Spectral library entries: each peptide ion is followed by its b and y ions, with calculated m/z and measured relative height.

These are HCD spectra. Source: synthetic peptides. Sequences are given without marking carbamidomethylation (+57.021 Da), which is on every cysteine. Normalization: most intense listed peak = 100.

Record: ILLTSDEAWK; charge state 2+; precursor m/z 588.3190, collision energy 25
147.113	2 [y1]
227.175	61 [b2]
333.192	3 [y2]
340.259	7 [b3]
404.229	1 [y3]
441.307	3 [b4]
475.235	8 [y8^2]
531.777	2 [y9^2]
533.272	2 [y4]
648.299	3 [y5]
735.331	17 [y6]
836.378	49 [y7]
949.463	100 [y8]
1062.547	14 [y9]

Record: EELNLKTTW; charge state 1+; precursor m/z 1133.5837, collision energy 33
205.097	12 [y1]
259.092	66 [b2]
306.145	16 [y2]
372.177	55 [b3]
486.219	100 [b4]
535.287	68 [y4]
599.304	58 [b5]
648.372	19 [y5]
727.398	13 [b6]
828.446	65 [b7]
929.494	11 [b8]

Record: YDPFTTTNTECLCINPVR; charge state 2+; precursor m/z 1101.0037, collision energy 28
175.119	9 [y1]
371.240	21 [y3]
376.150	3 [b3]
485.283	19 [y4]
523.219	5 [b4]
598.367	6 [y5]
624.266	10 [b5]
725.314	6 [b6]
758.398	16 [y6]
826.362	4 [b7]
839.898	2 [y14^2]
871.482	6 [y7]
913.432	1 [y15^2]
940.405	4 [b8]
961.959	100 [y16^2]
1019.472	2 [y17^2]
1031.512	14 [y8]
1041.452	2 [b9]
1160.555	14 [y9]
1170.495	2 [b10]
1261.603	12 [y10]
1375.646	17 [y11]
1443.610	1 [b12]
1476.693	13 [y12]
1577.741	12 [y13]
1678.789	7 [y14]

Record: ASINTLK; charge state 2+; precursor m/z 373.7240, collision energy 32
147.113	100 [y1]
159.076	25 [b2]
260.197	61 [y2]
361.245	18 [y3]
475.287	61 [y4]
588.372	36 [y5]
675.404	42 [y6]

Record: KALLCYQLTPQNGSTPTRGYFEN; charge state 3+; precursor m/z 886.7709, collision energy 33
133.061	100 [y1]
200.139	9 [b2]
313.223	16 [b3]
375.204	10 [b6^2]
426.307	34 [b4]
546.299	11 [b9^2]
586.338	34 [b5]
749.401	20 [b6]
784.360	28 [y14^2]
877.460	72 [b7]
886.954	47 [b16^2]
983.458	84 [y8]
990.544	47 [b8]
1084.506	26 [y9]
1091.592	57 [b9]
1171.538	24 [y10]
1228.559	29 [y11]
1342.602	27 [y12]

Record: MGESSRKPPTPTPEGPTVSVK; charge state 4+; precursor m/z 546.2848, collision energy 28
147.113	11 [y1]
189.069	5 [b2]
246.181	3 [y2]
315.695	57 [y6^2]
318.112	2 [b3]
333.213	14 [y3]
344.205	21 [y7^2]
390.197	8 [b11^3]
423.880	39 [b12^3]
432.282	14 [y4]
437.216	2 [b8^2]
456.231	11 [b13^3]
457.253	100 [y9^2]
499.245	19 [b14^3]
518.252	14 [b15^3]
533.329	29 [y5]
536.266	13 [b10^2]
556.303	8 [y11^2]
584.286	6 [b17^3]
584.793	4 [b11^2]
617.309	4 [b18^3]
630.382	39 [y6]
635.316	96 [b12^2]
646.319	2 [b19^3]
683.843	7 [b13^2]
684.364	44 [y20^3]
687.404	66 [y7]
748.364	37 [b14^2]
776.372	3 [b7]
776.875	34 [b15^2]
816.446	21 [y8]
875.925	3 [b17^2]
913.499	38 [y9]